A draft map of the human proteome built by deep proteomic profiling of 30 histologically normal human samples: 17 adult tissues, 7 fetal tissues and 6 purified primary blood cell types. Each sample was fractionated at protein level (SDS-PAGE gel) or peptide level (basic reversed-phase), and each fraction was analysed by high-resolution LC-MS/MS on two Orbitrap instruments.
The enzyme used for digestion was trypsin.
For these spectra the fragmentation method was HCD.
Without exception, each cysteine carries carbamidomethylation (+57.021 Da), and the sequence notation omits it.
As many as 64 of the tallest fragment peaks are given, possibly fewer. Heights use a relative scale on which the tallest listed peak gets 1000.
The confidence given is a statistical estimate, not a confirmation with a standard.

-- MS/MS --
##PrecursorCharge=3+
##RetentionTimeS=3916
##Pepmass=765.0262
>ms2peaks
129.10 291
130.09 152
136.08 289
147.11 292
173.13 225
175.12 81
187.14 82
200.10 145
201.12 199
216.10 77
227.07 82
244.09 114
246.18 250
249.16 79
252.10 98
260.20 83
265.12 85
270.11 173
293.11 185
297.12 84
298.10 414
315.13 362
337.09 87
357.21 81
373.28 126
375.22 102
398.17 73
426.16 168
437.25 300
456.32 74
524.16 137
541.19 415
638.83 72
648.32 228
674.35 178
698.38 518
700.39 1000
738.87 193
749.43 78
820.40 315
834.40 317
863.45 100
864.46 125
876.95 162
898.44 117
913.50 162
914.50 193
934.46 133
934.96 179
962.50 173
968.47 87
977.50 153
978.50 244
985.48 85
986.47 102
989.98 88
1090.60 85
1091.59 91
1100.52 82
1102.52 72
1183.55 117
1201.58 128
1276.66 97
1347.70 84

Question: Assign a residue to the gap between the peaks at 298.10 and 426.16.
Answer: Spacing 128.06 -> glutamine (Q), residue mass 128.06.

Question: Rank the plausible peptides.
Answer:
1) [-17.0265]-QDAQDLYEAGEKKWGTDEVK, 0.99

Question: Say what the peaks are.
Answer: 147.11: y1, 246.18: y2, 375.22: y3, 648.32: y6, 834.40: y7, 962.50: y8, 1090.60: y9, 1276.66: y11, 638.83: y11^2, 1347.70: y12, 674.35: y12^2, 738.87: y13^2, 820.40: y14^2, 876.95: y15^2, 934.46: y16^2, 227.07: b2, 298.10: b3, 426.16: b4, 541.19: b5, 129.10: y1-H2O, 130.09: y1-NH3, 357.21: y3-H2O, 989.98: y17-NH3^2, 524.16: b5-NH3, 270.11: a3, 398.17: a4, 200.10: AQ internal, 216.10: QD-CO internal, 244.09: QD internal, 265.12: YE-CO internal, 293.11: YE internal, 315.13: DAQ internal, 136.08: Y immonium, 934.96: y16^2 M+1, 1091.59: y9 M+1